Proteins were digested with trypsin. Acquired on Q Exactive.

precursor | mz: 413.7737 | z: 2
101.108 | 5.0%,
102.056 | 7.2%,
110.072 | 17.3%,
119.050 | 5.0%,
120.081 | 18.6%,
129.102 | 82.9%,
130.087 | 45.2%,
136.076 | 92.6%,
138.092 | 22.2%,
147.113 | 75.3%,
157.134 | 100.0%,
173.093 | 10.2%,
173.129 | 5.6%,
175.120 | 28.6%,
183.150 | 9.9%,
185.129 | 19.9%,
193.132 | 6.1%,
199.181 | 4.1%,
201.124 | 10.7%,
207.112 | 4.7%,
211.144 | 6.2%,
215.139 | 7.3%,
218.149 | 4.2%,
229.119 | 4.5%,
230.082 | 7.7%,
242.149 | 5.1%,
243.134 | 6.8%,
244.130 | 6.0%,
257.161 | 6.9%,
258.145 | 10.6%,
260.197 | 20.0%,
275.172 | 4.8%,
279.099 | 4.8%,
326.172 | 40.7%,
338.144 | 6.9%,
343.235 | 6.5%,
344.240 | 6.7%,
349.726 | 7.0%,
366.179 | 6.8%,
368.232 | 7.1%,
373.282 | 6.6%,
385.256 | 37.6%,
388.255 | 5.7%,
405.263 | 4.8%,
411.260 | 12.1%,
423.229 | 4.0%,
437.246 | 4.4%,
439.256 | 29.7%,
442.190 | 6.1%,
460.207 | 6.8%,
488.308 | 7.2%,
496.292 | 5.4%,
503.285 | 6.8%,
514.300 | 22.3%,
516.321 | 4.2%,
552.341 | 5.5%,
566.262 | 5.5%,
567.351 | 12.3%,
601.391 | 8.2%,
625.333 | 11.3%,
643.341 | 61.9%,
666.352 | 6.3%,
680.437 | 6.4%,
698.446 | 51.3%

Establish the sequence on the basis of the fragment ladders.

For precursor m/z 413.7737 and charge 2+: neutral mass 825.533 Da.

In the y series, reading runs from the C-terminus and begins at water plus a proton (19.018):
y1 147.113: +128.095 = K
y2 260.197: +113.084 = L/I
y3 373.282: +113.085 = L/I
y4 488.308: +115.026 = D
y5 601.391: +113.083 = L/I
y6 698.446: +97.055 = P
From the last y ion up to MH+: 128.09 = K

Series: b; read from: N-terminus; start: a proton (1.007):
b 567.351: +566.344 = a stretch of undetermined residues
b 680.437: +113.086 = L/I
From the final b ion to the whole peptide (MH+ minus water): 128.09 = K

Matched peptide: KPLDIIK. Calculated mass: 825.532 Da. Note that the steps do not separate L from I.

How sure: confident
Fragment matches: {"y1": 147.113, "y2": 260.197, "y3": 373.282, "y4": 488.308, "y5": 601.391, "y6": 698.446, "y6(2+)": 349.726, "b5": 567.351, "b6": 680.437, "y1-H2O": 129.102, "y1-NH3": 130.087, "b5-H2O(2+)": 275.172, "a1": 101.108, "prec-NH3(2+)": 405.263, "int PLD": 326.172, "int PLDI": 439.256, "int PLDII": 552.341}